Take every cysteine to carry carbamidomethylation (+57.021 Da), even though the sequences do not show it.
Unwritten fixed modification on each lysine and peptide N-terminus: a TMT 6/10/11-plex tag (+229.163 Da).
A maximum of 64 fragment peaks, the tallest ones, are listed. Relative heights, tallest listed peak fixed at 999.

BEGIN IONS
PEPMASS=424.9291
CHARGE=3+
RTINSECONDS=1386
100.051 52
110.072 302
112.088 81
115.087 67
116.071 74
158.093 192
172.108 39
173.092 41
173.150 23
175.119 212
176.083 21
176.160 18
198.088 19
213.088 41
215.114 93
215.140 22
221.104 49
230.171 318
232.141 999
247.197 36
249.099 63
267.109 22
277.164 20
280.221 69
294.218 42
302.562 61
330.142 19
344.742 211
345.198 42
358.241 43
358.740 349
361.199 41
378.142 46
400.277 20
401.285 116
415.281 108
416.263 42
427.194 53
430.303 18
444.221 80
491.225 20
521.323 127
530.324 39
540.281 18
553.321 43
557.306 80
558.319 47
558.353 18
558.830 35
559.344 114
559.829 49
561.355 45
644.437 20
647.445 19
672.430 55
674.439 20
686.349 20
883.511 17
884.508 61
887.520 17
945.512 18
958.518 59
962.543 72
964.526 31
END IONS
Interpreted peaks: 175.119 -> y1, 232.141 -> y2, 444.221 -> y4, 557.306 -> y5, 686.349 -> y6, 294.218 -> b1 2+, 358.740 -> b2 2+, 415.281 -> b3 2+, 521.323 -> b5 2+, 158.093 -> y1-NH3, 215.114 -> y2-NH3, 330.142 -> y3-NH3, 427.194 -> y4-NH3, 540.281 -> y5-NH3, 213.088 -> int PD, 112.088 -> imm. R-NH3, 230.171 -> tag ion
Assignment: KELPDGR
Chance of being right: 99%
PTMs: only the fixed ones; Elemental formula: C50[13C]8H99N13[15N]2O16; Calculated monoisotopic mass: 1271.7603 Da; Mass error: +4.0 ppm; Matched intensity: 54%; From protein: Titin (Ttn, A2ASS6); Location: 24267-24273; Residues the ladder does not order: P4-D5

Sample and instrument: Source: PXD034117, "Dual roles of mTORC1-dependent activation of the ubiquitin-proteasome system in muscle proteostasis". The sample analysed here came from Mus musculus. The sample: material: skeletal muscle. Digest: trypsin. The instrument in this experiment was Q Exactive HF.